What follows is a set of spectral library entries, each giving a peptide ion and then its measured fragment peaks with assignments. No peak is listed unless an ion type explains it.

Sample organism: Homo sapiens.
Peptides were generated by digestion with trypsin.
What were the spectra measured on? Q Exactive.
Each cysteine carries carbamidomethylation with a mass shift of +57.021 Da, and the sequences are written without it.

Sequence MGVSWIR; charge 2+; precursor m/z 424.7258
159.091 4 imm. W
161.074 3 a2
175.119 12 y1
187.108 2 int(VS)
189.069 16 b2
271.174 6 y2-NH3
274.118 3 int(SW)
288.137 3 b3
288.202 4 y2
474.282 12 y3
544.288 3 y4-NH3
561.313 64 y4
660.383 20 y5
699.397 2 y6-H2O
717.403 100 y6
Assignment confidence: 0.99

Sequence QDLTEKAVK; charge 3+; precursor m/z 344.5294
147.112 6 y1
159.112 100 y3²⁺
675.401 11 y6
903.516 4 y8
Assignment confidence: 0.85